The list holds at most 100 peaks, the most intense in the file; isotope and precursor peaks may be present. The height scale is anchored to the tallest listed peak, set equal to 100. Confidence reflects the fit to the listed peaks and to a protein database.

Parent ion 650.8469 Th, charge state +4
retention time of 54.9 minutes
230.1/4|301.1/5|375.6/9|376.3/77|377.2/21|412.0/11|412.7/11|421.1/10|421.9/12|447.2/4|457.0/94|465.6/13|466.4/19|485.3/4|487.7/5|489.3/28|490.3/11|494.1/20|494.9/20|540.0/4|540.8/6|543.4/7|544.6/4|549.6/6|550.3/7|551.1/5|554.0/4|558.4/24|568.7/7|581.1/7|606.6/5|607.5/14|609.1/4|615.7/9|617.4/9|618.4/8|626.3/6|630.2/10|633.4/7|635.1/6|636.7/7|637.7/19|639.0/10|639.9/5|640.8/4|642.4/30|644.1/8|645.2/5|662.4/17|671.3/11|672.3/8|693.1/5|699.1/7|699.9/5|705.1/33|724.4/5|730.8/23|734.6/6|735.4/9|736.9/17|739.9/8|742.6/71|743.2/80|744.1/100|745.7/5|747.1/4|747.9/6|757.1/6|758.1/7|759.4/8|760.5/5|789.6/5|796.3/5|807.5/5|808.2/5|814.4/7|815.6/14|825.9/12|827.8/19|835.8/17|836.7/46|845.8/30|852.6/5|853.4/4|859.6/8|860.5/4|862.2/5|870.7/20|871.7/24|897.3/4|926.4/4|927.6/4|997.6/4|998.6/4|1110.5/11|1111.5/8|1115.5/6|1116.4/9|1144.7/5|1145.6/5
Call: [TMT6plex]-ASPSVSTAGQPNWNLDEQLK[TMT6plex] - 0.99
Modifications: a TMT 6/10/11-plex tag on the N-terminus and a TMT 6/10/11-plex tag on K20 | Elemental formula: C108[13C]8H184N28[15N]2O37 | Mass error: -2.4 ppm | Explained intensity: 26% | Source protein: AT-rich interactive domain-containing protein 3B (ARID3B, Q8IVW6) | Precursor neutral mass: 2599.358 Da | Residues whose order the peaks leave open: S2-P3, S4-V5, S6-T7, P11-L15, D16-E17
Fragment annotation: y1 (376.3), y2 (489.3), y3 (617.4), y10^2 (743.2), y11^2 (807.5), y12^2 (835.8), y13^2 (871.7), b1 (301.1), b3 (485.3), b5 (671.3), b7 (859.6), b10 (1115.5), b10^2 (558.4), b15^2 (870.7), y1 iso1 (377.2), y2 iso1 (490.3), b7 iso1 (860.5)

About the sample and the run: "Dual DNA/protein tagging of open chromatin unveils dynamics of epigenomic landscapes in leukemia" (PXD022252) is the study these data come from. Sample origin: Homo sapiens. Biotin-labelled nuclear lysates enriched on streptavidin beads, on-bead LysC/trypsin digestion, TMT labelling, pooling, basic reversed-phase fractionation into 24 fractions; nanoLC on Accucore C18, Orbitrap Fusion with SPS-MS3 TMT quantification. Sample conditions: material: nuclear lysate; extract: streptavidin enrichment of biotin-tagged chromatin proteins. Cleavage enzyme: trypsin. Tandem mass spectra were obtained on LTQ Orbitrap by means of CID fragmentation. Fragment masses are of low resolution, good to about 0.5 m/z.